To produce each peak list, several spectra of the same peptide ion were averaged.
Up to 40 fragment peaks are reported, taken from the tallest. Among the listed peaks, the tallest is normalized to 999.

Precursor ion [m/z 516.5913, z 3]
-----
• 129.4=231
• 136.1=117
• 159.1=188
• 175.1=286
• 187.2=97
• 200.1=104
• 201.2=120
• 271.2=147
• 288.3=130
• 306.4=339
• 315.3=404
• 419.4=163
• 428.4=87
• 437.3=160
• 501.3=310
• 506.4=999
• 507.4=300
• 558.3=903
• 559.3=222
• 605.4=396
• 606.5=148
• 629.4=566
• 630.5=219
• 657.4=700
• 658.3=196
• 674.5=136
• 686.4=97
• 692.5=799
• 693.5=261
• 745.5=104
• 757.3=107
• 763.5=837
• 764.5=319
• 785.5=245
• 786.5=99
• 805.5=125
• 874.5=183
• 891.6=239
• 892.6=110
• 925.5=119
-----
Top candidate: GRDGDGVQASVSMLR (99%)
Molecular formula: C61H106N22O23S | Monoisotopic mass: 1546.7522 Da | Residues the ladder does not order: G1-D5
Assignments: 175.1 [y1+ +R], 288.3 [y2+ +L], 419.4 [y3+ +M], 506.4 [y4+ +S], 605.4 [y5+ +V], 692.5 [y6+ +S], 763.5 [y7+ +A], 891.6 [y8+ +Q], 501.3 [b5+], 558.3 [b6+ +G], 657.4 [b7+ +V], 785.5 [b8+ +Q], 271.2 [y2-NH3+], 674.5 [y6-H2O+], 874.5 [y8-NH3+], 437.3 [y8-H2O++], 925.5 [b10-H2O+], 507.4 [y4+ 13C], 559.3 [b6+ 13C], 606.5 [y5+ 13C], 658.3 [b7+ 13C], 693.5 [y6+ 13C], 764.5 [y7+ 13C], 786.5 [b8+ 13C], 892.6 [y8+ 13C]

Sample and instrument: The origin of the sample is Zea mays. The method of fragmentation was HCD. Expect fragment mass errors of up to 0.5 m/z.